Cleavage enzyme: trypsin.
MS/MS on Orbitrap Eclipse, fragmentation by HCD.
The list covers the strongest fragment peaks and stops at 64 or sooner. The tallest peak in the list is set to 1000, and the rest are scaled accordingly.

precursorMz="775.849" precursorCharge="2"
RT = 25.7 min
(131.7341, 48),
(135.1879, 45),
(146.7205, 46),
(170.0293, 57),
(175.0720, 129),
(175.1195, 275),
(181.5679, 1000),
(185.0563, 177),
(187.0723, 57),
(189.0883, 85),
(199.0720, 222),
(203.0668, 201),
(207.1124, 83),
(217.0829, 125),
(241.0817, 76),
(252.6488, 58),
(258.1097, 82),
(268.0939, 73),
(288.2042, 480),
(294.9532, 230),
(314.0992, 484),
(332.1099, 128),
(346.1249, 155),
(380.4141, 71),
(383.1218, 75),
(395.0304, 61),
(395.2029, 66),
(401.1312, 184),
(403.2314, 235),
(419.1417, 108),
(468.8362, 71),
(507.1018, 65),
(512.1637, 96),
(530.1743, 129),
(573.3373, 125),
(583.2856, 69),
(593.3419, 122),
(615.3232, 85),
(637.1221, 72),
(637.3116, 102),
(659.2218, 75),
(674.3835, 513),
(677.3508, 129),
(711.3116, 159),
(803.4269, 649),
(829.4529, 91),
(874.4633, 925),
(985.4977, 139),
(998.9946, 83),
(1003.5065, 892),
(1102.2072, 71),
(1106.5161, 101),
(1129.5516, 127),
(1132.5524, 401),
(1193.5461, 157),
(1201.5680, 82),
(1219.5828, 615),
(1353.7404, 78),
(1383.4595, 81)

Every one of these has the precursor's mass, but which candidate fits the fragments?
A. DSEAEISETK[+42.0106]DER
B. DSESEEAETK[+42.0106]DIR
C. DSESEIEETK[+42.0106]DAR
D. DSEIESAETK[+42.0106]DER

B.

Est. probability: 99%
Fragment ions: 175.0720 = a2; 175.1195 = y1; 185.0563 = b2-H2O; 189.0883 = internal-SE-CO; 199.0720 = internal-SE-H2O; 203.0668 = b2; 217.0829 = internal-SE; 288.2042 = y2; 314.0992 = b3-H2O; 332.1099 = b3; 346.1249 = internal-ESE; 401.1312 = b4-H2O; 403.2314 = y3; 419.1417 = b4; 530.1743 = b5-H2O; 573.3373 = y4; 659.2218 = b6-H2O; 674.3835 = y5; 803.4269 = y6; 874.4633 = y7; 985.4977 = y8-H2O; 1003.5065 = y8; 1132.5524 = y9; 1201.5680 = y10-H2O; 1219.5828 = y10